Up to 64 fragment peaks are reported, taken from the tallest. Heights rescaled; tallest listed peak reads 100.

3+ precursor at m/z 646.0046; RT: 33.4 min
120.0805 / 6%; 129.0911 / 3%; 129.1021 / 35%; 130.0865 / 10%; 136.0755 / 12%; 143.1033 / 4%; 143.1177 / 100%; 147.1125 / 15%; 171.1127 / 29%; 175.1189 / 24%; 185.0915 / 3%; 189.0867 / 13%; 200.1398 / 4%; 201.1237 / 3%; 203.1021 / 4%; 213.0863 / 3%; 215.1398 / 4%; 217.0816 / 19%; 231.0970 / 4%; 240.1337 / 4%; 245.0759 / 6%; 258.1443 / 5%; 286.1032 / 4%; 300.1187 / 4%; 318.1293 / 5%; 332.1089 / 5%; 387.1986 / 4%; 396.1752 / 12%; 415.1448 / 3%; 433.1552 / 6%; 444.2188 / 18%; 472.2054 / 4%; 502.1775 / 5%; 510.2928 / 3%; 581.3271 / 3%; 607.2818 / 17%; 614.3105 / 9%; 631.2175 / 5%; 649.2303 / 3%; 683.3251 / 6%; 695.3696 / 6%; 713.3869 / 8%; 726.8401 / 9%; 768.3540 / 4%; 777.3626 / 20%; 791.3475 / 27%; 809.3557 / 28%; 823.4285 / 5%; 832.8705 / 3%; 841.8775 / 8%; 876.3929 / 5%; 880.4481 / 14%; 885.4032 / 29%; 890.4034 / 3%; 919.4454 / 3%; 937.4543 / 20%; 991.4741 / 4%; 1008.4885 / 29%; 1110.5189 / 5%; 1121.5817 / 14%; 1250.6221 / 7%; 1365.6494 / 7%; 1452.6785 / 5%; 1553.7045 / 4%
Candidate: LKNEEVITEGGANASLYK 90%
Chemical formula: C84H138N22O30 | Monoisotopic mass: 1934.9949 Da | Precursor error: -1.5 ppm | Share of listed intensity explained: 18% | Backbone bonds with an ion: 8 of 17 | Order not shown by the fragments: L1-E5, I7-E9, G11-A12, S15-Y17
Matched peaks: 129.1021 y_1-H2O | 130.0865 y_1-NH3 | 136.0755 Imm-Y | 147.1125 y_1 | 510.2928 y_4 | 581.3271 y_5 | 614.3105 b_5 | 695.3696 y_6 | 713.3869 b_6 | 823.4285 y_8 | 880.4481 y_9 | 991.4741 y_10-H2O

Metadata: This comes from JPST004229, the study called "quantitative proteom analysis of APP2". Organism(s): Arabidopsis thaliana. Proteins were digested with trypsin. Fragmentation was carried out by HCD, with Orbitrap Exploris 480 as the instrument.